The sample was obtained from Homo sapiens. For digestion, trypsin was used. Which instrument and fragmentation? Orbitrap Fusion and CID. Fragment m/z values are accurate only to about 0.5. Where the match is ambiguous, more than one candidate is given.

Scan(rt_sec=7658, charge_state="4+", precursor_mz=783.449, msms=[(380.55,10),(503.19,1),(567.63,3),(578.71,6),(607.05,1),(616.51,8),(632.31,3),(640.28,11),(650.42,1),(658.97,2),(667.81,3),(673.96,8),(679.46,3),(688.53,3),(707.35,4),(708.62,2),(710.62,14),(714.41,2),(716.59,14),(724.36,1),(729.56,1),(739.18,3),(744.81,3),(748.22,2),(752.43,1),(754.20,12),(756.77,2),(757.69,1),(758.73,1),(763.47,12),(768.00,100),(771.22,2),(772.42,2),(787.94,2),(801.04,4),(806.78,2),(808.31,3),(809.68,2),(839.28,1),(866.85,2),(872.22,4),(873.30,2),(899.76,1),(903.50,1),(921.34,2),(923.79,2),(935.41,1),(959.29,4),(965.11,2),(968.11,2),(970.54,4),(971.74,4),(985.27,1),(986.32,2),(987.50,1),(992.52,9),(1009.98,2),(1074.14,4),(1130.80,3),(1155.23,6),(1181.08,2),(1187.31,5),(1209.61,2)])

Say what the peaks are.
380.55 [b3++], 688.53 [b9++], 923.79 [b11++], 959.29 [b12++], 616.51 [a2], 754.20 [b15+++ or y7-NH3]

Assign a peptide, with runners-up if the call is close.
(+229.16)-K(+229.16)GDSSAEELK(+229.16)LATQLTGPVM(+15.99)PVR [confident, 99%]